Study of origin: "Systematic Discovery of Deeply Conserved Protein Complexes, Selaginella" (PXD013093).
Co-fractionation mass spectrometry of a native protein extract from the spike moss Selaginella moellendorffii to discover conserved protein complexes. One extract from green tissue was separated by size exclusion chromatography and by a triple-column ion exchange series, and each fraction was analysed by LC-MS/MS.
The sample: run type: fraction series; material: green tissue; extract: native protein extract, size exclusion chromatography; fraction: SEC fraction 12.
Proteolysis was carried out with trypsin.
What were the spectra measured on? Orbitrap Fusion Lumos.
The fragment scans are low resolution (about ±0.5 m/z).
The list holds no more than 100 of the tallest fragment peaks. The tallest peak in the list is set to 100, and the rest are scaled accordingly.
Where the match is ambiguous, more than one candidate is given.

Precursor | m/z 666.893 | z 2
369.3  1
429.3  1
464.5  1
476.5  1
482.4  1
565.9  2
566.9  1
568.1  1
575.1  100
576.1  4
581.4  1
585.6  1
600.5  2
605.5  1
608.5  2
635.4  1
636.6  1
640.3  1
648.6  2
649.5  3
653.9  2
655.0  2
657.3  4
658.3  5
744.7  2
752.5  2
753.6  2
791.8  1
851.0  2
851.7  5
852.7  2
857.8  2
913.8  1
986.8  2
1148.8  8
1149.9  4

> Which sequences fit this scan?
AIPSIVYLESLK (confidence 99%)

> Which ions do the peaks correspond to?
y10++ 575.1; prec-H2O++ 658.3; y6 752.5; y7 851.7; y7 13C 852.7; y10 1148.8; y10 13C 1149.9